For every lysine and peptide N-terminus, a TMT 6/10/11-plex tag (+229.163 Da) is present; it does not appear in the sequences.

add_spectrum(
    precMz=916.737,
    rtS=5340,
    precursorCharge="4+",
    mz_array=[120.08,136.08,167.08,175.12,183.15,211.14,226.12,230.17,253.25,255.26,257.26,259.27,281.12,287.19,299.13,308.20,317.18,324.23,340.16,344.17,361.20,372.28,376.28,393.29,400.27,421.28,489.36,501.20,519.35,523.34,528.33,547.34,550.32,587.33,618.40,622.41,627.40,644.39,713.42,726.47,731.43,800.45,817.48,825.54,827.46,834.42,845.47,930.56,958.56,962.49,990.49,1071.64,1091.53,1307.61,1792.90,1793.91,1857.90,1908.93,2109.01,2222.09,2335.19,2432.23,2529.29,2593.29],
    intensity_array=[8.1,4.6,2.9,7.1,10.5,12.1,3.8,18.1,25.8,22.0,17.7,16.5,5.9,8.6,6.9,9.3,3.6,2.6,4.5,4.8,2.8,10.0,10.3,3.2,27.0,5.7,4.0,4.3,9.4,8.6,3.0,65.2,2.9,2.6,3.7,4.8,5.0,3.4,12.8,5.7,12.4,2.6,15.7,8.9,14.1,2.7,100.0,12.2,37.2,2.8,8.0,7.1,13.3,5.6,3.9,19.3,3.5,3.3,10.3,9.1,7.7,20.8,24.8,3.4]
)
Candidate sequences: {"GIFPSNIIPPLIEADKETDEQNYLM(+15.99)WR": "good"}
Modified residues: oxidation on M25
Theoretical neutral mass: 3662.9060 Da
Explained intensity: 76%
Bonds covered: 11 of 26
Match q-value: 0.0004
Neutral mass: 3662.919 Da
Stretches of unproven order: P9-D15, K16-M25
Fragment ions: imm F 120.08, imm Y 136.08, y1 175.12, int IP-CO 183.15, int IP 211.14, cleaved tag 230.17, int PSN-H2O 281.12, b1 287.19, int PSN 299.13, int IPP 308.20, int IIP 324.23, y2-NH3 344.17, y2 361.20, a2 372.28, b2 400.27, int IIPP 421.28, a3 519.35, b3 547.34, int PPLIE 550.32, b4 644.39, b5-H2O 713.42, b5 731.43, a6 817.48, b6-H2O 827.46, y6-CH4SO 834.42, b6 845.47, a7 930.56, b7 958.56, y7-CH4SO 962.49, b8 1071.64, y8-CH4SO 1091.53, y10-CH4SO 1307.61, y12-CH4SO 1793.91, y12 1857.90, y13-CH4SO 1908.93, y15-CH4SO 2109.01, y16-CH4SO 2222.09, y17-CH4SO 2335.19, y18-CH4SO 2432.23, y19-CH4SO 2529.29, y19 2593.29

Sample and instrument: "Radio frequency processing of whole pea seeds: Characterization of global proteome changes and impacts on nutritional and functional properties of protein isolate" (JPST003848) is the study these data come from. Sample origin: Lathyrus oleraceus subsp. oleraceus. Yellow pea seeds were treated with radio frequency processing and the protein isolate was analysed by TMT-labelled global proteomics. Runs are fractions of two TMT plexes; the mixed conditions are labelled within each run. Proteins were subjected to digestion with trypsin. Measured on Q Exactive.